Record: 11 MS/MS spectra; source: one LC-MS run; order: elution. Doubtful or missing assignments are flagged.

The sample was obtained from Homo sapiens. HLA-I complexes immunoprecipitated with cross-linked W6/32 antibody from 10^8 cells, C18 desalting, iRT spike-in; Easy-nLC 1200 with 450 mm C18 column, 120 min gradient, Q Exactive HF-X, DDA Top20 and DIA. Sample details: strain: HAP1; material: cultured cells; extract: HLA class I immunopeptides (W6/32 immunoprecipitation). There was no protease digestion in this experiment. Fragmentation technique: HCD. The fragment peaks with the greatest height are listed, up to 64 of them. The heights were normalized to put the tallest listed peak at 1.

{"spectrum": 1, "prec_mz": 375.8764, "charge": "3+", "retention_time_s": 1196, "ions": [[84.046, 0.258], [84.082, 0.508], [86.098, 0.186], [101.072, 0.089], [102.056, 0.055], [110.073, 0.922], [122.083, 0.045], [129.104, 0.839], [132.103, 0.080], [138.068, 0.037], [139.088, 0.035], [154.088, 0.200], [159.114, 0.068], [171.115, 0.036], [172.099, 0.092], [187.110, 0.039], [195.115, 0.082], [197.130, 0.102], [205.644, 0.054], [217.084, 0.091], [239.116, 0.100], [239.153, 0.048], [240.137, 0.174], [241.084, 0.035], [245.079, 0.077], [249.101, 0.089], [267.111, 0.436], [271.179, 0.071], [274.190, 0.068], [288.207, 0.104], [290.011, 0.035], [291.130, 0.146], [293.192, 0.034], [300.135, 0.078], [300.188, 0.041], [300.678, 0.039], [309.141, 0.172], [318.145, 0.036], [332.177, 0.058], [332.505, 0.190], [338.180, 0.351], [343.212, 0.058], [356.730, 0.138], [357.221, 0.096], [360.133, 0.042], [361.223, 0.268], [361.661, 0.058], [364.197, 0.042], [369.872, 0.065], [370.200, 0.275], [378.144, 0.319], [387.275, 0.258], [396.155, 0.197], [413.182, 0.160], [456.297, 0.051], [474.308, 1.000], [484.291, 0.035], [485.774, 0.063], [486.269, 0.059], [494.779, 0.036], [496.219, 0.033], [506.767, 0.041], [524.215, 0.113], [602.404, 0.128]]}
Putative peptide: HEEQKSVRL 99%
Molecular formula: C47H80N16O16
Labelled peaks: 132.103 is y_1 | 288.207 is y_2 | 387.275 is y_3 | 474.308 is y_4 | 602.404 is y_5 | 494.779 is y_8++ | 267.111 is b_2 | 396.155 is b_3 | 524.215 is b_4 | 271.179 is y_2-NH3 | 456.297 is y_4-H2O | 293.192 is y_5-NH3++ | 356.730 is y_6-H2O++ | 357.221 is y_6-NH3++ | 485.774 is y_8-H2O++ | 486.269 is y_8-NH3++ | 249.101 is b_2-H2O | 378.144 is b_3-H2O | 318.145 is b_5-NH3++ | 361.661 is b_6-NH3++ | 239.116 is a_2 | 496.219 is a_4 | 369.872 is precursor-H2O+++ | 370.200 is precursor-NH3+++ | 159.114 is int(SV-CO) | 187.110 is int(SV) | 343.212 is int(SVR) | 84.046 is imm E-H2O | 84.082 is imm K-NH3 | 86.098 is imm L/I | 101.072 is imm Q | 102.056 is imm E | 110.073 is imm H

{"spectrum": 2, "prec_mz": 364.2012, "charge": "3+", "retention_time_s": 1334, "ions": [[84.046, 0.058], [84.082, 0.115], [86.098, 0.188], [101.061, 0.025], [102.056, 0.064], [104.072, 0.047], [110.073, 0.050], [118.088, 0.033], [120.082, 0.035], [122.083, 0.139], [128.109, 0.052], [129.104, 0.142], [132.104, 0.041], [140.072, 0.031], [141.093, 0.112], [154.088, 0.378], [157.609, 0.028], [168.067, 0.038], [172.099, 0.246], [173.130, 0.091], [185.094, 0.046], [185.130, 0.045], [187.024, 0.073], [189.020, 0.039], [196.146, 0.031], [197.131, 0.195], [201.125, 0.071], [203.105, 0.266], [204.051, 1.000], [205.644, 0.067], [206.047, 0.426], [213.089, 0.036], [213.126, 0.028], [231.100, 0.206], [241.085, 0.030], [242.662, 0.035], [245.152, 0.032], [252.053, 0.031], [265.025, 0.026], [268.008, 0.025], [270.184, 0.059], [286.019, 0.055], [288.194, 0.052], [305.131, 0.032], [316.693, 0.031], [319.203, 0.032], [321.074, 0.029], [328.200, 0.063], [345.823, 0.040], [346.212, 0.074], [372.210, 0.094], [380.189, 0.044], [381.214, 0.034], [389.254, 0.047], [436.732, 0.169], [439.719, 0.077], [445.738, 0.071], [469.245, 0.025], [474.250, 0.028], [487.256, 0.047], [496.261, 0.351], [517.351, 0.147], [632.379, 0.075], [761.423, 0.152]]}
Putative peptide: VTEEDKRTL 99%
Molecular formula: C45H79N13O18
Labelled peaks: 132.104 is y_1 | 389.254 is y_3 | 517.351 is y_4 | 632.379 is y_5 | 316.693 is y_5++ | 761.423 is y_6 | 381.214 is y_6++ | 445.738 is y_7++ | 496.261 is y_8++ | 201.125 is b_2 | 372.210 is y_6-H2O++ | 436.732 is y_7-H2O++ | 487.256 is y_8-H2O++ | 173.130 is a_2 | 84.046 is imm E-H2O | 84.082 is imm K-NH3 | 86.098 is imm L/I | 102.056 is imm E

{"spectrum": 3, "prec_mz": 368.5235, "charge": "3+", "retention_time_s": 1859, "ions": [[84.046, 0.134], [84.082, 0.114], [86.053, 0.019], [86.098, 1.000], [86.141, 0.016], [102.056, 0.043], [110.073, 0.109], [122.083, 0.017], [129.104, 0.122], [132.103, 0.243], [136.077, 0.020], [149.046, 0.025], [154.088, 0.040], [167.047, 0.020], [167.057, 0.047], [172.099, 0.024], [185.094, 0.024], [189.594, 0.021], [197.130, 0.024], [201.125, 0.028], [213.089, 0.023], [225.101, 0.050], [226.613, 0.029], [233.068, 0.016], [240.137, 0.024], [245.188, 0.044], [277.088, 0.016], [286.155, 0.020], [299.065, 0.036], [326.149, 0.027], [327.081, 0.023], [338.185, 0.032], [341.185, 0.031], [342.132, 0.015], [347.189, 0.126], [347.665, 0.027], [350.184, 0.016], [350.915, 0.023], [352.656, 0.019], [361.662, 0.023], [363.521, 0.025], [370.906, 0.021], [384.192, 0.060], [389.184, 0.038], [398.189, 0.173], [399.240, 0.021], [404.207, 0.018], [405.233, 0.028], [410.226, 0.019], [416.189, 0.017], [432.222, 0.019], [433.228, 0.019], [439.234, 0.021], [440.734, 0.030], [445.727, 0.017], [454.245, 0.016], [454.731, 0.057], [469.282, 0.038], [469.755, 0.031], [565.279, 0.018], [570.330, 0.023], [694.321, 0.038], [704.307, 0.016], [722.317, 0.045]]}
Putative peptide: M[Oxidation]EEKTSHIL 99%
Molecular formula: C46H78N12O17S
Labelled peaks: 132.103 is y_1 | 245.188 is y_2 | 469.282 is y_4 | 570.330 is y_5 | 277.088 is b_2 | 722.317 is b_6 | 361.662 is b_6++ | 405.233 is y_7-H2O++ | 469.755 is y_8-H2O++ | 213.089 is b_2-CH4SO | 342.132 is b_3-CH4SO | 352.656 is b_6-H2O++ | 694.321 is a_6 | 347.189 is precursor-CH4SO+++ | 225.101 is int(SH) | 326.149 is int(TSH) | 338.185 is int(SHI) | 439.234 is int(TSHI) | 454.245 is int(KTSH) | 84.046 is imm E-H2O | 84.082 is imm K-NH3 | 86.098 is imm L/I | 102.056 is imm E | 110.073 is imm H

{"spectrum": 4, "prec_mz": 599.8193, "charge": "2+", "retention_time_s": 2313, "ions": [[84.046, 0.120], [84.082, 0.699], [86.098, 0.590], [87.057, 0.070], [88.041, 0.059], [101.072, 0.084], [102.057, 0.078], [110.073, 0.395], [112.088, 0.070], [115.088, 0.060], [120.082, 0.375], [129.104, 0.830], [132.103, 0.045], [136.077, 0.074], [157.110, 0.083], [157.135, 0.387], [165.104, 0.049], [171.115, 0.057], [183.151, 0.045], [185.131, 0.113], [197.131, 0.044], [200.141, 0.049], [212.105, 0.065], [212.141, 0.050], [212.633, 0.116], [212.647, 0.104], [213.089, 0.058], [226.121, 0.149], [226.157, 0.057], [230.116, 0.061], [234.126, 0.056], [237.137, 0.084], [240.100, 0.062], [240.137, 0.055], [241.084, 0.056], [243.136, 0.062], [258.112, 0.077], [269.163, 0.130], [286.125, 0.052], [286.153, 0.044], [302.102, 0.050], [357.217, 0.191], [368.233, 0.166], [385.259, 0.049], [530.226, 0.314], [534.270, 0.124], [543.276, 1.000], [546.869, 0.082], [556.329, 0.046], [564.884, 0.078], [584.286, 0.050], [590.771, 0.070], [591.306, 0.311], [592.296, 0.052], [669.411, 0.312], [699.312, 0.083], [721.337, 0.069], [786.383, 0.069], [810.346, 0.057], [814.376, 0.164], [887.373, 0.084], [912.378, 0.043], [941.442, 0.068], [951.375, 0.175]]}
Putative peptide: REEDVGQPRL 90%
Molecular formula: C49H83N17O18
Labelled peaks: 132.103 is y_1 | 385.259 is y_3 | 669.411 is y_6 | 286.153 is b_2 | 530.226 is b_4 | 814.376 is b_7 | 534.270 is b_9++ | 368.233 is y_3-NH3 | 786.383 is a_7 | 591.306 is precursor-NH3++ | 84.046 is imm E-H2O | 86.098 is imm L/I | 88.041 is imm D | 101.072 is imm Q | 102.057 is imm E | 112.088 is imm R-NH3

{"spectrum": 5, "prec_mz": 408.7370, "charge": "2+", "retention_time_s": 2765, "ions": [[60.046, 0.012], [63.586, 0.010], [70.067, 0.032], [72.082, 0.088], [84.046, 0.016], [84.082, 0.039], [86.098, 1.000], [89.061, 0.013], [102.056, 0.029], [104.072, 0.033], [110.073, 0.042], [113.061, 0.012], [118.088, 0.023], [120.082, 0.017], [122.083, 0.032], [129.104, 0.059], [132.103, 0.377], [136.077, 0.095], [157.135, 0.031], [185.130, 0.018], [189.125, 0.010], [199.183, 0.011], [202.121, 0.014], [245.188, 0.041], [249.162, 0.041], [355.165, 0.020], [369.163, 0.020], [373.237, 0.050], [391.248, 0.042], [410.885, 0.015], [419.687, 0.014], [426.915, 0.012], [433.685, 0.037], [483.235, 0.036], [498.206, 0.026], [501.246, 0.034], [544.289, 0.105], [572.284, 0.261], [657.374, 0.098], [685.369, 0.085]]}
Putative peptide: REAGSALL 55%; or TRENALL 35%
The fragments do not clearly separate these candidates.
Labelled peaks under the best match: 132.103 is y_1 | 245.188 is y_2 | 501.246 is b_5 | 572.284 is b_6 | 685.369 is b_7 | 483.235 is b_5-H2O | 544.289 is a_6 | 657.374 is a_7 | 157.135 is int(AL-CO) | 185.130 is int(AL) | 60.046 is imm S | 84.046 is imm E-H2O | 86.098 is imm L/I | 102.056 is imm E

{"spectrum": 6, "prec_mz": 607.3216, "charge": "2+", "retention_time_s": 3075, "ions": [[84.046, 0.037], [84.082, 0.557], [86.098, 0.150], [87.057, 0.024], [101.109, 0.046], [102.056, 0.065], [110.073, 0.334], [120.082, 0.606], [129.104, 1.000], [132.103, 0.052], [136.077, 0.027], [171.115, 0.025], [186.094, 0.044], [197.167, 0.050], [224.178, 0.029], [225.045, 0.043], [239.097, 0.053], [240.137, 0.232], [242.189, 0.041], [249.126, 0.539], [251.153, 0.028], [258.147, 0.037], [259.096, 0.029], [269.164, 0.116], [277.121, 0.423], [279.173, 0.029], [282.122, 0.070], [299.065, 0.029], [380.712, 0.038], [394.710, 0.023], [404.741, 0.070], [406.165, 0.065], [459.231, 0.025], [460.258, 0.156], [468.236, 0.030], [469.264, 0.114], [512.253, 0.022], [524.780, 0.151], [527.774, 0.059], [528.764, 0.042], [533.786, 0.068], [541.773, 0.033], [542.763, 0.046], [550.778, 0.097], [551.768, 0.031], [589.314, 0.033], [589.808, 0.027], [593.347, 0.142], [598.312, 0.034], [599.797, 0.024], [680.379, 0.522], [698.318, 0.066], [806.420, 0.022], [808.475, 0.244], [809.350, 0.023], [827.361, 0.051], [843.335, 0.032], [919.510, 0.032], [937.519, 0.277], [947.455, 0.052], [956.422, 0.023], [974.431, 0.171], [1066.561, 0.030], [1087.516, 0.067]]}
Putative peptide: FEEKSGRTFL 99%
Molecular formula: C55H84N14O17
Labelled peaks: 132.103 is y_1 | 279.173 is y_2 | 593.347 is y_5 | 680.379 is y_6 | 808.475 is y_7 | 404.741 is y_7++ | 937.519 is y_8 | 469.264 is y_8++ | 1066.561 is y_9 | 533.786 is y_9++ | 277.121 is b_2 | 406.165 is b_3 | 468.236 is b_8++ | 541.773 is b_9++ | 919.510 is y_8-H2O | 460.258 is y_8-H2O++ | 524.780 is y_9-H2O++ | 459.231 is b_8-H2O++ | 249.126 is a_2 | 598.312 is precursor-H2O++ | 240.137 is int(EK-H2O) | 258.147 is int(EK) | 259.096 is int(EE) | 84.046 is imm E-H2O | 84.082 is imm K-NH3 | 86.098 is imm L/I | 101.109 is imm K | 102.056 is imm E | 120.082 is imm F
Probably mixed in: KLFEGENEHL, charge 2, m/z 608.31; its peaks: 242.189 is b_2 | 269.164 is y_2 | 512.253 is y_4 | 698.318 is y_6 | 827.361 is y_7 | 947.455 is b_8 | 974.431 is y_8 | 1087.516 is y_9

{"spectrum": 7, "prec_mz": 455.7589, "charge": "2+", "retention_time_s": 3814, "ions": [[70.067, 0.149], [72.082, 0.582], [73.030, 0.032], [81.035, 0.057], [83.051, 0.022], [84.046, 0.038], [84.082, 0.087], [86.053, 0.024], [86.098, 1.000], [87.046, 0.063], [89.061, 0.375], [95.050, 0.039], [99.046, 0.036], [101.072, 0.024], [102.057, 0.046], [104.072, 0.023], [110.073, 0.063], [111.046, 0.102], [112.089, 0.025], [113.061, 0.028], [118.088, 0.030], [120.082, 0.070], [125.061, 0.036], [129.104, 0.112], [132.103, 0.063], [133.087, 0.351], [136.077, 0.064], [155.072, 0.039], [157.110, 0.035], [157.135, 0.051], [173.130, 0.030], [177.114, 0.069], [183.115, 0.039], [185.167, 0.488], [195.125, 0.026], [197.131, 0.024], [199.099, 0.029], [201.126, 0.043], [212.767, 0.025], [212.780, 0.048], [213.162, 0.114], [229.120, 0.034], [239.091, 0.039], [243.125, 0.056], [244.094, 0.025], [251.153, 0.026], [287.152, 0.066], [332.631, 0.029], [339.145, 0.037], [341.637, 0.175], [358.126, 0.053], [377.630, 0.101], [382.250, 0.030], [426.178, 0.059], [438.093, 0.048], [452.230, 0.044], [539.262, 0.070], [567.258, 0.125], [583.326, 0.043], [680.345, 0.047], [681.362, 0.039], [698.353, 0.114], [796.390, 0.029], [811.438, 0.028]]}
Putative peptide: VLDGSGHIL 99%
Molecular formula: C40H67N11O13
Labelled peaks: 132.103 is y_1 | 382.250 is y_3 | 583.326 is y_6 | 698.353 is y_7 | 811.438 is y_8 | 213.162 is b_2 | 680.345 is y_7-H2O | 185.167 is a_2 | 201.126 is int(LD-CO) | 229.120 is int(LD) | 251.153 is int(HI) | 339.145 is int(GSGH) | 72.082 is imm V | 86.098 is imm L/I | 110.073 is imm H

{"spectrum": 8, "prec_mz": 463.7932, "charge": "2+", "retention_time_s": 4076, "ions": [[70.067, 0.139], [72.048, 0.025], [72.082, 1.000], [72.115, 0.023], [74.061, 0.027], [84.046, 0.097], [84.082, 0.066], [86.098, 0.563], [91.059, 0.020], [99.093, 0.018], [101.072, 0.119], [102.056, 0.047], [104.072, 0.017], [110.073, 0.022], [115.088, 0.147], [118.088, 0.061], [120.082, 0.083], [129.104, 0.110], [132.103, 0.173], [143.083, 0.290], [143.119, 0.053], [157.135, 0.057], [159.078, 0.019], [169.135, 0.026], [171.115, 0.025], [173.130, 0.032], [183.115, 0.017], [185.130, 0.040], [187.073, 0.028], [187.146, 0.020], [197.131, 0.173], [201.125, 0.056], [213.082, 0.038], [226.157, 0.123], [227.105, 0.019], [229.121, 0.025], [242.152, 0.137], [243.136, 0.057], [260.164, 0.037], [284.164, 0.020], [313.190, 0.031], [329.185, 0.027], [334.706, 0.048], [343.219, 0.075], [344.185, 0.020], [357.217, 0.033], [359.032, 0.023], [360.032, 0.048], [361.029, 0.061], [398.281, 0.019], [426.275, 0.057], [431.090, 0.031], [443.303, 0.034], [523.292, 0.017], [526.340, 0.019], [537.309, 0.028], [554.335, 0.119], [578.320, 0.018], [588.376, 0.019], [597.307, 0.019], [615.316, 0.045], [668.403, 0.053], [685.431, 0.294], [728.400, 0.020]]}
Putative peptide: AAVPKSLQL 99%
Molecular formula: C42H75N11O12
Labelled peaks: 132.103 is y_1 | 260.164 is y_2 | 588.376 is y_5 | 685.431 is y_6 | 343.219 is y_6++ | 143.083 is b_2 | 242.152 is b_3 | 554.335 is b_6 | 243.136 is y_2-NH3 | 668.403 is y_6-NH3 | 334.706 is y_6-NH3++ | 537.309 is b_6-NH3 | 115.088 is a_2 | 526.340 is a_6 | 143.119 is int(AV-CO) | 169.135 is int(VP-CO) | 171.115 is int(AV) | 173.130 is int(SL-CO) | 183.115 is int(SL-H2O) | 197.131 is int(VP) | 201.125 is int(SL) | 226.157 is int(PK) | 313.190 is int(PKS) | 329.185 is int(SLQ) | 426.275 is int(PKSL) | 70.067 is imm P | 72.082 is imm V | 84.046 is imm Q-NH3 | 84.082 is imm K-NH3 | 86.098 is imm L/I | 101.072 is imm Q

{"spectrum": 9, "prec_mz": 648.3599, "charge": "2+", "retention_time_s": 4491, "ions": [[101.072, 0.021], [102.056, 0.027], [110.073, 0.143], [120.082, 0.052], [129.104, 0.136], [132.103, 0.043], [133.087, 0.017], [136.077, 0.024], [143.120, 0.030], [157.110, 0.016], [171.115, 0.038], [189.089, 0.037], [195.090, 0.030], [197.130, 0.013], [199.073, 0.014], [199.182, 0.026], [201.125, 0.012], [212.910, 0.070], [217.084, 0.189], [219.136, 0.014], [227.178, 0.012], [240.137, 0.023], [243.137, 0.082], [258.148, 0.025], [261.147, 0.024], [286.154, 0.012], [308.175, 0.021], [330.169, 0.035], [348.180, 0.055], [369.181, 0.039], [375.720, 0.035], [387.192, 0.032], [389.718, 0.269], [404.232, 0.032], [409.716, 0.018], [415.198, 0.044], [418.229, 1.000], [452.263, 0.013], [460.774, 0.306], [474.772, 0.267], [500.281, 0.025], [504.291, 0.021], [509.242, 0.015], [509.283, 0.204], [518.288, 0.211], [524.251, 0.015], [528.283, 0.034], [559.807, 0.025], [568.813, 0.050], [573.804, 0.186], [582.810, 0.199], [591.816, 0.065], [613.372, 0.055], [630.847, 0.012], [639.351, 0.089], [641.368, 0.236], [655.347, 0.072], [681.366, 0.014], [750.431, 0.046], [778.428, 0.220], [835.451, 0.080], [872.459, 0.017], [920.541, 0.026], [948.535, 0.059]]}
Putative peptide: REELLHGISEL 99%
Molecular formula: C56H94N16O19
Labelled peaks: 132.103 is y_1 | 261.147 is y_2 | 348.180 is y_3 | 518.288 is y_5 | 655.347 is y_6 | 286.154 is b_2 | 415.198 is b_3 | 528.283 is b_4 | 641.368 is b_5 | 778.428 is b_6 | 389.718 is b_6++ | 835.451 is b_7 | 418.229 is b_7++ | 948.535 is b_8 | 474.772 is b_8++ | 582.810 is b_10++ | 243.137 is y_2-H2O | 330.169 is y_3-H2O | 500.281 is y_5-H2O | 409.716 is b_7-NH3++ | 509.283 is b_9-H2O++ | 573.804 is b_10-H2O++ | 613.372 is a_5 | 750.431 is a_6 | 920.541 is a_8 | 639.351 is precursor-H2O++ | 143.120 is int(GI-CO) | 171.115 is int(GI) | 189.089 is int(SE-CO) | 195.090 is int(HG) | 199.073 is int(SE-H2O) | 199.182 is int(LL-CO) | 201.125 is int(IS) | 217.084 is int(SE) | 227.178 is int(LL) | 240.137 is int(GIS-H2O) | 258.148 is int(GIS) | 308.175 is int(LHG) | 387.192 is int(GISE) | 102.056 is imm E | 110.073 is imm H

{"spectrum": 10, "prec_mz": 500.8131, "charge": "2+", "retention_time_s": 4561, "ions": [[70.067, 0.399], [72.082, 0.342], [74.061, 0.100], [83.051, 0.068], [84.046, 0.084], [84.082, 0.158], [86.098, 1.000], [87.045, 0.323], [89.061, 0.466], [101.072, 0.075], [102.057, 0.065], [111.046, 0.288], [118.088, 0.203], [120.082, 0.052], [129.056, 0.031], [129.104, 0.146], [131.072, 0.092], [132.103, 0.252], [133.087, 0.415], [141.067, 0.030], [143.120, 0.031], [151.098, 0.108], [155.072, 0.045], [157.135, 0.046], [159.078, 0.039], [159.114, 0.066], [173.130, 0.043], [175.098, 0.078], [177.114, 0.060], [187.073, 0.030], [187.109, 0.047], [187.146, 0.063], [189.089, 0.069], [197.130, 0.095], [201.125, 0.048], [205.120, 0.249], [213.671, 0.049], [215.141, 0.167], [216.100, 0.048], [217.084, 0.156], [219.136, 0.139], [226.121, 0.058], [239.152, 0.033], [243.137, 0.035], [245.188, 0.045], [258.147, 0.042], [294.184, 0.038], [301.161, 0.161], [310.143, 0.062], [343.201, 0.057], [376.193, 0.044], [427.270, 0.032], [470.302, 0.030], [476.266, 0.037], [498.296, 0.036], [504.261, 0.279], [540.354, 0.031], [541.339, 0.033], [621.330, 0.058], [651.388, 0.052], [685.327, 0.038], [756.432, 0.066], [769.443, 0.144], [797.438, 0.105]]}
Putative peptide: VSGLLAASGLL 45%; or KEVLASQLL 25%
The fragments do not clearly separate these candidates.
Labelled peaks under the best match: 132.103 is y_1 | 245.188 is y_2 | 187.109 is b_2 | 470.302 is b_5 | 541.339 is b_6 | 756.432 is b_9 | 226.121 is b_3-H2O | 159.114 is a_2 | 216.100 is int(ASG) | 258.147 is int(SGL) | 343.201 is int(LAAS) | 72.082 is imm V | 86.098 is imm L/I

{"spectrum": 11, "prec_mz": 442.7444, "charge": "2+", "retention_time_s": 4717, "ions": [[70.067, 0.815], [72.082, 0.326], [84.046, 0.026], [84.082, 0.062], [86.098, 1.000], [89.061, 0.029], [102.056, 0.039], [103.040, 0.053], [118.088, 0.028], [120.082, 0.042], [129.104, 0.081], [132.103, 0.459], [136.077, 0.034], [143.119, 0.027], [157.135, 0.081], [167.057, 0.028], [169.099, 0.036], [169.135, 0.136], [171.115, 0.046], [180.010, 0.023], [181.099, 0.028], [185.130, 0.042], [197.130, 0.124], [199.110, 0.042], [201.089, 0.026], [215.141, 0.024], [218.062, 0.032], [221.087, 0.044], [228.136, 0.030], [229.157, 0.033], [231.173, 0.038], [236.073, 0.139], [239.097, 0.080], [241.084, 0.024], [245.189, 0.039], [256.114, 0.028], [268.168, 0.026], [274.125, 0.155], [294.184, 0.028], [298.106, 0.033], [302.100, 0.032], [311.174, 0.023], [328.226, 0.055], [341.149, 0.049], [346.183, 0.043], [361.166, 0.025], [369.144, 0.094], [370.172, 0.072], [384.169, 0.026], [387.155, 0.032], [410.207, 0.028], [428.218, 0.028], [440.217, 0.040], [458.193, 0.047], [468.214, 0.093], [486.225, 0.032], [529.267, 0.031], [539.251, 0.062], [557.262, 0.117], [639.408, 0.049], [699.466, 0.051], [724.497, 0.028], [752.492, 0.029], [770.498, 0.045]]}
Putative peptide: EEGAVAPVL 99%
Molecular formula: C39H65N9O14
Labelled peaks: 132.103 is y_1 | 231.173 is y_2 | 328.226 is y_3 | 387.155 is b_4 | 486.225 is b_5 | 557.262 is b_6 | 241.084 is b_2-H2O | 298.106 is b_3-H2O | 369.144 is b_4-H2O | 468.214 is b_5-H2O | 539.251 is b_6-H2O | 102.056 is a_1 | 529.267 is a_6 | 143.119 is int(AV-CO) | 169.099 is int(AP) | 169.135 is int(PV-CO) | 171.115 is int(AV) | 197.130 is int(PV) | 228.136 is int(GAV) | 268.168 is int(VAP) | 70.067 is imm P | 72.082 is imm V | 84.046 is imm E-H2O | 86.098 is imm L/I